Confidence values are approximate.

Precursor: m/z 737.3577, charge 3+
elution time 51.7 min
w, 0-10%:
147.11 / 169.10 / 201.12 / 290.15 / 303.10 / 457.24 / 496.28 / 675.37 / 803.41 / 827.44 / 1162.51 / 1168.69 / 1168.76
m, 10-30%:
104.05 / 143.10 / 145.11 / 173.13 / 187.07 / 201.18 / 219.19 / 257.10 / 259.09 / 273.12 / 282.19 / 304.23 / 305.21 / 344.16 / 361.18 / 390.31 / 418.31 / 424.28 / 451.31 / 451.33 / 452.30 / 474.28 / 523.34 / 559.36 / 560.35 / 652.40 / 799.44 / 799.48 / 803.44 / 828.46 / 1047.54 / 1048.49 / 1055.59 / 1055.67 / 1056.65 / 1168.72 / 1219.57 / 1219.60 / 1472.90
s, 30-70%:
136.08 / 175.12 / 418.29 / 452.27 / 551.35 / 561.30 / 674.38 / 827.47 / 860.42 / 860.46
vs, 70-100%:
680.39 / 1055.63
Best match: [+304.2054]-FVEFYGDGMGELSLADR 99%
Modifications: an iTRAQ 8-plex tag on the N-terminus; Formula: C92[13C]7H148N23[15N]O31S; Calculated mass: 2209.0668 Da; Matched intensity: 49%; Bond coverage: 13 of 16; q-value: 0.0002; Observed mass: 2209.051 Da; Residues the ladder does not order: Y5-G6, S13-L14, A15-D16
Peak annotations: 175.12 y1 +R, 361.18 y3 +AD, 561.30 y5 +SL, 674.38 y6 +L, 803.44 y7 +E, 860.46 y8 +G, 1048.49 y10 +GM, 452.27 b1 +[+304.2054]-F, 551.35 b2 +V, 680.39 b3 +E, 827.47 b4 +F, 1047.54 b6 +YG, 1219.60 b8 +DG, 273.12 y2-17, 344.16 y3-17, 457.24 y4-17, 424.28 a1, 652.40 a3, 187.07 int. GE, 201.12 int. LS, 104.05 immonium M, 136.08 immonium Y

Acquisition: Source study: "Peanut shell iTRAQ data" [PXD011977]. The sample under study is from Arachis hypogaea. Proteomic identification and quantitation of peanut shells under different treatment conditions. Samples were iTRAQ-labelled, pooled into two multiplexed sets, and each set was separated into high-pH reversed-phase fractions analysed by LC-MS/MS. The sample: run type: fraction series; material: shell; extract: high-pH reversed-phase peptide fraction; itraq channels: mixed treatment conditions. Proteolytic enzyme: trypsin. Instrument used: TripleTOF 5600.